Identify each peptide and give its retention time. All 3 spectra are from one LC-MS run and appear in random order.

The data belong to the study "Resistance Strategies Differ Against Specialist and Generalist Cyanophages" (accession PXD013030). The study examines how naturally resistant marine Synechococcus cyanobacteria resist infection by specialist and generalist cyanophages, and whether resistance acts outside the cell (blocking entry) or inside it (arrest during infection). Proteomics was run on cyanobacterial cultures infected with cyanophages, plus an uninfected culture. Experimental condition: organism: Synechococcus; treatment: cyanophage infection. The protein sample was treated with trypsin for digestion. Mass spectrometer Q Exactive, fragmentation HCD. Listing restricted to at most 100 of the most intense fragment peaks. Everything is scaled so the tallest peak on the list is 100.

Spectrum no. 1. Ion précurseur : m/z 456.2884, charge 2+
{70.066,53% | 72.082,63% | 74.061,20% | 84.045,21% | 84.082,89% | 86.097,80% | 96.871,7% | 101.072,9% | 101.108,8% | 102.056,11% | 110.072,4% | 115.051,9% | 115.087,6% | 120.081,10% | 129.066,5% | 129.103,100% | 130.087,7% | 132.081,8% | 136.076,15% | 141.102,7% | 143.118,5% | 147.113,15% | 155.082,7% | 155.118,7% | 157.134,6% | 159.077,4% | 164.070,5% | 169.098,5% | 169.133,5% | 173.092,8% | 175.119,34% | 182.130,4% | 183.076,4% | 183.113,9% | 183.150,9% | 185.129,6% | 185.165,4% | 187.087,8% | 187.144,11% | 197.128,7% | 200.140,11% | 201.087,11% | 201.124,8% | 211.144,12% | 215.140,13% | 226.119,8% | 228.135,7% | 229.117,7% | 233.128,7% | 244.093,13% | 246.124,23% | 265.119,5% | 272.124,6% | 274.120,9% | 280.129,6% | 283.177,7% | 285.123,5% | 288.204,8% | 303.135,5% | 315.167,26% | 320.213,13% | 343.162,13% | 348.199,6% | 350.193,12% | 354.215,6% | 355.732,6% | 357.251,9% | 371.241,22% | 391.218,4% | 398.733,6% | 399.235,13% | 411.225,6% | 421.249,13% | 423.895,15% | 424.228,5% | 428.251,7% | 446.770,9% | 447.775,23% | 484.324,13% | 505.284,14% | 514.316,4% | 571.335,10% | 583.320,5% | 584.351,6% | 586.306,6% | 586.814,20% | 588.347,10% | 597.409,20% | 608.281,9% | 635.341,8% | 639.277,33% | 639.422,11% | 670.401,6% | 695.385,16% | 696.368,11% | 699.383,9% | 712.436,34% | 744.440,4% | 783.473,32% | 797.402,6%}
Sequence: KADLIPVR
P(correct): 0.99
Other candidates: none in contention
Fragment annotation: [(70.066, "imm(P)"), (72.082, "imm(V)"), (84.082, "imm(K-NH3)"), (86.097, "imm(L/I)"), (101.108, "a1"), (175.119, "y1"), (182.130, "b2-H2O"), (183.113, "b2-NH3"), (200.140, "b2"), (315.167, "b3"), (354.215, "y3-NH3"), (371.241, "y3"), (411.225, "b4-NH3"), (428.251, "b4"), (447.775, "p-NH3^2"), (484.324, "y4"), (597.409, "y5"), (712.436, "y6"), (783.473, "y7")]
tR = 78.3 min

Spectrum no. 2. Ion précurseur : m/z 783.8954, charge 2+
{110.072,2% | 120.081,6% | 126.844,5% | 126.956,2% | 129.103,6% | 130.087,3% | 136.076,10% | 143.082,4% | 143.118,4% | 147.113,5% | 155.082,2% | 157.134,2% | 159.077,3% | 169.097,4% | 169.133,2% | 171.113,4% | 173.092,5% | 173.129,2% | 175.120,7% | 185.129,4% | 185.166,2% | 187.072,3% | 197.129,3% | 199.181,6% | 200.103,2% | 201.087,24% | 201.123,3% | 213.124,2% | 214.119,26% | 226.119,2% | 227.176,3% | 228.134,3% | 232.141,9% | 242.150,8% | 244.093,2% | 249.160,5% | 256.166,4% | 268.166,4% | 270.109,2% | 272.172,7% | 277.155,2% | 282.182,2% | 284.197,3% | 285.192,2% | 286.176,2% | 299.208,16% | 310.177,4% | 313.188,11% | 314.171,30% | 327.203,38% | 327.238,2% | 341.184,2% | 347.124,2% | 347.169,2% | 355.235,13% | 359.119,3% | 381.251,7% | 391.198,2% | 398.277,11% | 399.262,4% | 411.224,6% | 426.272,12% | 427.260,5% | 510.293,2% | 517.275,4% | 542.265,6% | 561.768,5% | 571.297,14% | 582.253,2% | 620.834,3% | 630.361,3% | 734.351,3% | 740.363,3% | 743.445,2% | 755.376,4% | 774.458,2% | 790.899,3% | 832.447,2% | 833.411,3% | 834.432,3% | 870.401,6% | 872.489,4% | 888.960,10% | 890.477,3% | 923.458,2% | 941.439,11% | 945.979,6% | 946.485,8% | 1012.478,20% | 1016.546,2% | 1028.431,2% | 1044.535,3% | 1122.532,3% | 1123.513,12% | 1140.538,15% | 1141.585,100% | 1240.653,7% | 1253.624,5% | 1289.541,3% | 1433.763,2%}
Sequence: AELIQAADNVMTYK
P(correct): 0.99
Other candidates: none in contention
Fragment annotation: [(129.103, "y1-H2O"), (130.087, "y1-NH3"), (136.076, "imm(Y)"), (147.113, "y1"), (173.092, "a2"), (201.087, "b2"), (286.176, "a3"), (310.177, "y2"), (313.188, "int. IQA"), (314.171, "b3"), (355.235, "int. LIQ"), (399.262, "a4"), (411.224, "y3"), (426.272, "int. LIQA"), (427.260, "b4"), (542.265, "y4"), (561.768, "y10-H2O^2"), (755.376, "y6"), (870.401, "y7"), (941.439, "y8"), (1012.478, "y9"), (1122.532, "y10-H2O"), (1123.513, "y10-NH3"), (1140.538, "y10"), (1253.624, "y11")]
tR = 161.0 min

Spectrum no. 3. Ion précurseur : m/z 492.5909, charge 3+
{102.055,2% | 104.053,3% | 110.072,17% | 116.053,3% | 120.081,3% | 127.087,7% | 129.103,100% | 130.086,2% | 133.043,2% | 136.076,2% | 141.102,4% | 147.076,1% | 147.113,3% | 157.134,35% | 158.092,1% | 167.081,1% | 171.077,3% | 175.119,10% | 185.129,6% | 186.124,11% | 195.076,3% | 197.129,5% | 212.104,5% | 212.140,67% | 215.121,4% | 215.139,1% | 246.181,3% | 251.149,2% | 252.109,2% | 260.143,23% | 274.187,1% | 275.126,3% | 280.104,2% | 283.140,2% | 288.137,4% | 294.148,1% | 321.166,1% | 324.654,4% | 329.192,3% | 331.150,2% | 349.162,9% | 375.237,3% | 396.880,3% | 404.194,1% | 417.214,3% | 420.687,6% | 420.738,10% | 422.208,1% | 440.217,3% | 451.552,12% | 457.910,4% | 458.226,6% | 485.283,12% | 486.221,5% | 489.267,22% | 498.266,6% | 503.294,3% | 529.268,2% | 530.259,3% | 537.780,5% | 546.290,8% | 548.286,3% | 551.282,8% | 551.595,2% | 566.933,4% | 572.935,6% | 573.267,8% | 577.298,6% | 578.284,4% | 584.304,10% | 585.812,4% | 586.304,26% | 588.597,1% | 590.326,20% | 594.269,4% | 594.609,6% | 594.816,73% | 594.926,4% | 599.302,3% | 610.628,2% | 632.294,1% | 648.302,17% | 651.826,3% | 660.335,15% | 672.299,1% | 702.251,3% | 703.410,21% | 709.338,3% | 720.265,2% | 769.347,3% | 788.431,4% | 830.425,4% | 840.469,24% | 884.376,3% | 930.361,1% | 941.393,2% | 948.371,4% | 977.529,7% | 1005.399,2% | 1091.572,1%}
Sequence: (cam)-VMPNHHLSQTVR
P(correct): 0.85
Other candidates: none in contention
Fragment annotation: [(104.053, "imm(M)"), (110.072, "imm(H)"), (129.103, "a1"), (158.092, "y1-NH3"), (175.119, "y1"), (212.104, "int. PN"), (251.149, "int. HL"), (252.109, "int. NH"), (260.143, "a2"), (274.187, "y2"), (275.126, "int. HH"), (288.137, "b2"), (349.162, "int. PNH"), (375.237, "y3"), (396.880, "y10^3"), (420.738, "y7^2"), (485.283, "y4-H2O"), (486.221, "int. PNHH"), (489.267, "y8^2"), (503.294, "y4"), (537.780, "y9-NH3^2"), (546.290, "y9^2"), (585.812, "y10-H2O^2"), (586.304, "y10-NH3^2"), (590.326, "y5"), (594.816, "y10^2"), (599.302, "int. PNHHL"), (651.826, "y11-NH3^2"), (660.335, "y11^2"), (703.410, "y6"), (840.469, "y7"), (977.529, "y8"), (1091.572, "y9")]
tR = 57.6 min